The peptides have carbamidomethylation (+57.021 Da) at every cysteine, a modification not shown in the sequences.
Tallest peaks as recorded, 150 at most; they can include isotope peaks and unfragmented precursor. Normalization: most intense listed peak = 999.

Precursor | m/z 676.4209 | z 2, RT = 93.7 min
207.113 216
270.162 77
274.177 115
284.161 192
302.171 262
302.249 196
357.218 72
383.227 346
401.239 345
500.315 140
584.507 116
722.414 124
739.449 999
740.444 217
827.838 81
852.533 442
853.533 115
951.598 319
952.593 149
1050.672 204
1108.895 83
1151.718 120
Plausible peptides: {"K[Lactyl]TVVLPPIVASR": 0.40}
Observed mass: 1350.827 Da
Marked peaks: y7 = 739.449, y8 = 852.533, y9 = 951.598, y10 = 1050.672, y11 = 1151.718, b2 = 302.171, b3 = 401.239, b4 = 500.315, y7-NH3 = 722.414, b2-H2O = 284.161, b3-H2O = 383.227, a2 = 274.177, y8 M+1 = 853.533, y9 M+1 = 952.593

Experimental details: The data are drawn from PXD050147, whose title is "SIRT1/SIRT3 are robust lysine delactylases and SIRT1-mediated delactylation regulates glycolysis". The material is from Homo sapiens. The study asks whether the sirtuins SIRT1 and SIRT3 remove lysine lactylation (Kla) and which proteins they target. Proteins from wild-type, SIRT1 knockout and SIRT3 knockout HepG2 cells were digested, and lactylated or acetylated peptides were enriched with pan-specific antibodies and quantified. Conditions of this sample: strain: HepG2; material: cells; health: hepatoblastoma; genotype: SIRT1 knockout; extract: lysine lactylation peptide enrichment (pan anti-Kla). Protease: trypsin. These are HCD spectra acquired on Q Exactive HF.